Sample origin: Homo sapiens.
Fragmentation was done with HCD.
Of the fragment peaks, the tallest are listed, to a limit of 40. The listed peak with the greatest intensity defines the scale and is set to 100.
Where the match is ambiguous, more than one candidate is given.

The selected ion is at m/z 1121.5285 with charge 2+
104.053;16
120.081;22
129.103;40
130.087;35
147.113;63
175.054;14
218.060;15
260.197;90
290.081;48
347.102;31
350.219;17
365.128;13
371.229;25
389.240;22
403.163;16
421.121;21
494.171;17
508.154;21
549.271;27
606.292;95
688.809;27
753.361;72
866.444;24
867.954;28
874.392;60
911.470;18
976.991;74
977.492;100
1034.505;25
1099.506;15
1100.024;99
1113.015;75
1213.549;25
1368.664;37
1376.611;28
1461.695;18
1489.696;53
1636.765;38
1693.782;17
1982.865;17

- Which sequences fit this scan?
  (carb)-MDMSPLRPQNYLFGC(cam)ELK [0.99]

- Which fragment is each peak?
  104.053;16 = imm(M)
120.081;22 = imm(F)
129.103;40 = y1-H2O
130.087;35 = y1-NH3
147.113;63 = y1
175.054;14 = b1
218.060;15 = internal-GC(cam)
260.197;90 = y2
290.081;48 = b2
347.102;31 = internal-GC(cam)E
350.219;17 = ?
365.128;13 = internal-FGC(cam)
371.229;25 = y3-H2O
389.240;22 = y3
403.163;16 = internal-C(cam)EL
421.121;21 = b3
494.171;17 = internal-FGC(cam)E
508.154;21 = b4
549.271;27 = y4
606.292;95 = y5
688.809;27 = b11++
753.361;72 = y6
866.444;24 = y7
867.954;28 = y14++
874.392;60 = b7
911.470;18 = y15++
976.991;74 = y16++
977.492;100 = y16++ M+1
1034.505;25 = y17++
1099.506;15 = b9
1100.024;99 = ?
1113.015;75 = prec-NH3++
1213.549;25 = b10
1368.664;37 = y11
1376.611;28 = b11
1461.695;18 = a12
1489.696;53 = b12
1636.765;38 = b13
1693.782;17 = b14
1982.865;17 = b16

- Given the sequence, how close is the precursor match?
  The error is +2.0 ppm, given a calculated m/z of 1121.5263.

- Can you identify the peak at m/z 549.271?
  m/z 549.271, ion y4, the last 4 residues (CELK), charge 1+.

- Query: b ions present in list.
  b1, b2, b3, b4, b7, b9, b10, b11, b12, b13, b14 and b16.